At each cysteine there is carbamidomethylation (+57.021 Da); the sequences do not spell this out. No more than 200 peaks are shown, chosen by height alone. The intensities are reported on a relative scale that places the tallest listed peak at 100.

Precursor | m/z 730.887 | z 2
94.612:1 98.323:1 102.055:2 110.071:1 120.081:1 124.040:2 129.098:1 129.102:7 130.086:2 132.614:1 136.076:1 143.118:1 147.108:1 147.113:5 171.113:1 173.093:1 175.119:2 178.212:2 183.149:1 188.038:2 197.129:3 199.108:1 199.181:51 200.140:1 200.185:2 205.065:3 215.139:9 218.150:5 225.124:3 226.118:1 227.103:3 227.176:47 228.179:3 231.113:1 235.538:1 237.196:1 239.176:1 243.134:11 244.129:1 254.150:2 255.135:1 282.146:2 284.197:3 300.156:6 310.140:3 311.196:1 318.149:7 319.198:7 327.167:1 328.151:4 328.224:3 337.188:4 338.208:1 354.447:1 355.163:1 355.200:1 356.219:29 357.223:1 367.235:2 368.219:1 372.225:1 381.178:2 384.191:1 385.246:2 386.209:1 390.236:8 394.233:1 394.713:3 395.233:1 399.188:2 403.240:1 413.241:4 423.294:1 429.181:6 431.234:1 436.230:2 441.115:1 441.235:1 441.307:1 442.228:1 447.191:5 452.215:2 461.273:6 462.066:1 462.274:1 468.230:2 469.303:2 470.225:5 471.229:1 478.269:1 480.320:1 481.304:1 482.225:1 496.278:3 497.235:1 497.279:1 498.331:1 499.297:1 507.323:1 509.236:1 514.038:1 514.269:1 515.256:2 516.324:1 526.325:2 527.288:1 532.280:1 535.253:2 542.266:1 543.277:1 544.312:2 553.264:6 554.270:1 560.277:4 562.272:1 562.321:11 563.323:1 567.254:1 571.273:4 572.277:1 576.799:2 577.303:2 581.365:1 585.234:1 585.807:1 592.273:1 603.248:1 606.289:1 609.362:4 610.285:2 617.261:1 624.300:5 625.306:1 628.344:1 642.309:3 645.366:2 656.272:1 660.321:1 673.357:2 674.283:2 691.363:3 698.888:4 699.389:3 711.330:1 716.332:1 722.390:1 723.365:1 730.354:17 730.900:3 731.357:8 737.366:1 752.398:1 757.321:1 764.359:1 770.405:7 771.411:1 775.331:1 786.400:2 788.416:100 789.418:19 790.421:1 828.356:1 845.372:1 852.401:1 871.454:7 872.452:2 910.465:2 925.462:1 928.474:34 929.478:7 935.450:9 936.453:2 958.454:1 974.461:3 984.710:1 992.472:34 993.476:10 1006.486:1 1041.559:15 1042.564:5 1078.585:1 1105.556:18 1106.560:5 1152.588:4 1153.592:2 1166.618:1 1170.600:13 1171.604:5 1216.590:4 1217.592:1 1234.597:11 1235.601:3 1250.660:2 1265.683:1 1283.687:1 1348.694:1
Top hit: LLELGM(+15.99)PETAATAK (0.99)
PTMs: oxidation on M6
Formula: C63H109N15O22S
Share of listed intensity explained: 78%
Bond coverage: 12 of 13
Precursor neutral mass: 1459.759 Da
Stretches of unproven order: none
Peak assignments: immonium E (102.055) | y1-H2O (129.102) | y1-NH3 (130.086) | internal LG-CO (143.118) | y1 (147.113) | internal LG (171.113) | internal TA (173.093) | internal PE-CO (199.108) | a2 (199.181) | y2-H2O (200.140) | a2 M+1 (200.185) | internal GM(+15.99) (205.065) | internal LE-CO (215.139) | y2 (218.150) | internal LE-H2O (225.124) | internal TAA-H2O (226.118) | internal PE (227.103) | b2 (227.176) | b2 M+1 (228.179) | internal LE (243.134) | internal TAA (244.129) | internal ELG-H2O (282.146) | internal ELG (300.156) | internal PET-H2O (310.140) | internal LGM(+15.99) (318.149) | y3 (319.198) | internal PET (328.151) | a3 (328.224) | b3-H2O (338.208) | b3 (356.219) | b3 M+1 (357.223) | y4-H2O (372.225) | y4 (390.236) | y8^2 (394.713) | internal PETA (399.188) | internal LELG (413.241) | y9-CH4SO^2 (436.230) | a4 (441.307) | internal ELGM(+15.99) (447.191) | y5 (461.273) | y5 M+1 (462.274) | y9^2 (468.230) | b4 (469.303) | internal PETAA (470.225) | internal PETAA M+1 (471.229) | a5 (498.331) | b5 (526.325) | y6-H2O (544.312) | y6 (562.321) | y6 M+1 (563.323) | internal PETAAT (571.273) | internal PETAAT M+1 (572.277) | b6-CH4SO (609.362) | a6 (645.366) | b6 (673.357) | y7 (691.363) | parent-CH4SO^2 (698.888) | parent-CH4SO^2 M+1 (699.389) | b7-H2O (752.398) | y8 (788.416) | y8 M+1 (789.418) | y8 M+2 (790.421) | y9-CH4SO (871.454) | y9-CH4SO M+1 (872.452) | y10-CH4SO (928.474) | y10-CH4SO M+1 (929.478) | y9 (935.450) | y9 M+1 (936.453) | y10-H2O (974.461) | y10 (992.472) | y10 M+1 (993.476) | y11-CH4SO (1041.559) | y11-CH4SO M+1 (1042.564) | b11-CH4SO (1078.585) | y11 (1105.556) | y11 M+1 (1106.560) | y12-CH4SO (1170.600) | y12-CH4SO M+1 (1171.604) | y12-H2O (1216.590) | y12-H2O M+1 (1217.592) | y12 (1234.597) | y12 M+1 (1235.601) | b13-CH4SO (1250.660) | y13-CH4SO (1283.687)

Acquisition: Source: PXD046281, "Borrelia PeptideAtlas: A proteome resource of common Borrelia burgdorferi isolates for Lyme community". The sample was prepared from Borreliella burgdorferi. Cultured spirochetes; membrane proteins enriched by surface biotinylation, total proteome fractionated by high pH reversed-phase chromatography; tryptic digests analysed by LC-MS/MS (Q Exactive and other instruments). The sample: run type: fraction series; strain: B31-5A4; extract: total proteome, high pH reversed-phase fractionation; fraction: fraction 2.